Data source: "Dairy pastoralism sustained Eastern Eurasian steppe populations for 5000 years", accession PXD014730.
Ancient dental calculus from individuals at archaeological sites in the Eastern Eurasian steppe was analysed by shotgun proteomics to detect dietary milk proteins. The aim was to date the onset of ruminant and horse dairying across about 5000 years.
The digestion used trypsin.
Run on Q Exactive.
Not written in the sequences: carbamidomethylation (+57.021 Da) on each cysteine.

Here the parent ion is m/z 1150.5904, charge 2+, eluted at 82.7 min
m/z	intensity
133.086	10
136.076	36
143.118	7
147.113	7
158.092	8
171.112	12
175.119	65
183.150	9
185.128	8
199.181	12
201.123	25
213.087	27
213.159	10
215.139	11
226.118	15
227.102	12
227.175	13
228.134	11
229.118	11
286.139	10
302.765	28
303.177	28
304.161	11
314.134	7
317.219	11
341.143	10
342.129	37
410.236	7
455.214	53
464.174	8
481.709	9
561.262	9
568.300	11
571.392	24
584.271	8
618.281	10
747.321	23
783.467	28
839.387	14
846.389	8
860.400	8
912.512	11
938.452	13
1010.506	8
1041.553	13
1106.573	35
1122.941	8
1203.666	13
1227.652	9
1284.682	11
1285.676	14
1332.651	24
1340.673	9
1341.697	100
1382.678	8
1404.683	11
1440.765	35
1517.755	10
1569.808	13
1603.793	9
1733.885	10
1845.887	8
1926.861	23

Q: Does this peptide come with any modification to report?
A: No modifications to list.

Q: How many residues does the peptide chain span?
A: It contains 21 residues.

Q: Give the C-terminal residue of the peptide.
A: Arginine, written R.

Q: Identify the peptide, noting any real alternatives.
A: LPDELYEVGGSVEEPDALLVR
Confidence in the match: 99%

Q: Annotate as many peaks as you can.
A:
  1341.697 y13
  175.119 y1
  455.214 b4
  342.129 int PDE
  136.076 Imm-Y
  1440.765 y14
  783.467 y7
  213.087 int PD
  201.123 int EV-CO
  571.392 y5
  747.321 int PDELYE
  1285.676 y12 isotope
  1569.808 y15
  227.175 int LL
  1041.553 y9
  199.181 int LL-CO
  227.102 int EP
  912.512 y8
  568.300 b5
  229.118 int EV
  1284.682 y12
  213.159 int LV
  286.139 int EVG
  1227.652 y11
  183.150 a2
  860.400 b7
  185.128 int AL
  158.092 y1-NH3